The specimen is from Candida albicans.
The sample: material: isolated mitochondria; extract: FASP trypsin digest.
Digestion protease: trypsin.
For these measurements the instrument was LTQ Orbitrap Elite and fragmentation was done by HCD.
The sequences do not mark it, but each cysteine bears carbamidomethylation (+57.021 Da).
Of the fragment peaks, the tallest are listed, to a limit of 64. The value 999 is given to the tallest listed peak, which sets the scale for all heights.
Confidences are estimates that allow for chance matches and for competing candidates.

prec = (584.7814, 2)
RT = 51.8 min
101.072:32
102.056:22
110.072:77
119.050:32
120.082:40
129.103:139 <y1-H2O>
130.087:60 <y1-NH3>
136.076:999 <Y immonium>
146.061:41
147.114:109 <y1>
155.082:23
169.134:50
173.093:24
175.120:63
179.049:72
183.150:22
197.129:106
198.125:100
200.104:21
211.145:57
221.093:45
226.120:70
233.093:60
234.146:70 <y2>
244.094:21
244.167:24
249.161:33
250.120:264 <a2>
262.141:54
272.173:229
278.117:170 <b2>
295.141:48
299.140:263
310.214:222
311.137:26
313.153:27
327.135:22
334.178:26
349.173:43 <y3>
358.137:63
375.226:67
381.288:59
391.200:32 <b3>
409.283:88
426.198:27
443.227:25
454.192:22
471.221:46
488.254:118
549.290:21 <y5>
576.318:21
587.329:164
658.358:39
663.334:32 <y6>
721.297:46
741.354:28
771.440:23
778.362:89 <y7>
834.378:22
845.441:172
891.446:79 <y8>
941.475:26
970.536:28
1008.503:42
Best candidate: NYIDNSLDSK (0.99)
Precursor error: +6.4 ppm; Share of listed intensity explained: 41%; Backbone bonds with an ion: 7 of 9; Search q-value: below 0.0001